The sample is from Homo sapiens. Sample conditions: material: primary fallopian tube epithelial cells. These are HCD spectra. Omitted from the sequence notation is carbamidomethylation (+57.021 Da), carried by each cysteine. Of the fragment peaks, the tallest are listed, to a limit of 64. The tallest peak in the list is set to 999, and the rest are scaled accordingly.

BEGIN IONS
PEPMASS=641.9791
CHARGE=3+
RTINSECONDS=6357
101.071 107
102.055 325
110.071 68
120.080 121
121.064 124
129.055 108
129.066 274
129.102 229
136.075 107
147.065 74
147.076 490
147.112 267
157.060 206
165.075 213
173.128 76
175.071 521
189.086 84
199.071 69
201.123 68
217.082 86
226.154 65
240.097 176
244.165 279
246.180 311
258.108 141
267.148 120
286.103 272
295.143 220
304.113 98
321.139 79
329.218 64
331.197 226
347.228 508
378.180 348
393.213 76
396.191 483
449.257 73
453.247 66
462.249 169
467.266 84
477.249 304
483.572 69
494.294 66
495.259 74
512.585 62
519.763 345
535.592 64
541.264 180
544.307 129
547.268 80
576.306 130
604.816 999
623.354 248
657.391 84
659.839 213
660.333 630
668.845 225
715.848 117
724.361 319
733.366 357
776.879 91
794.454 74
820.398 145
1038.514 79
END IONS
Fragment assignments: y_1 +K at 147.112, y_2 +P at 244.165, y_3 +S at 331.197, y_5 +NV at 544.307, y_6 +I at 657.391, y_7 +H at 794.454, y_8^2 +E at 462.249, y_9 +D at 1038.514, y_9^2 at 519.763, y_10^2 +L at 576.306, y_11^2 +G at 604.816, y_12^2 +Q at 668.845, y_13^2 +E at 733.366, y_14^2 +S at 776.879, y_15^2 +S at 820.398, y_15^3 at 547.268, b_1 +[Acetyl]-N at 157.060, y_1-18 at 129.102, y_2-18 at 226.154, y_8-18^2 at 453.247, y_12-18^2 at 659.839, y_12-17^2 at 660.333, y_13-18^2 at 724.361, b_2-18 at 267.148, a_1 at 129.066, internal-SS-28 at 147.076, internal-SS at 175.071, internal-SE-28 at 189.086, internal-SE-18 at 199.071, internal-SE at 217.082, internal-EQ-18 at 240.097, internal-EQ at 258.108, internal-SSE-18 at 286.103, internal-SSE at 304.113, Q immonium at 101.071, E immonium at 102.055, H immonium at 110.071
Potential peptides:
* [Acetyl]-NKSSEQGLDEHINVSPK [0.90]
Mods: acetylation on the N-terminus | Molecular formula: C80H130N24O31 | Calculated mass: 1922.9334 Da | Backbone bonds with an ion: 15 of 16 | From protein: Sciellin (SCEL, O95171) | Position in protein: 461-477 | Taxon: Homo sapiens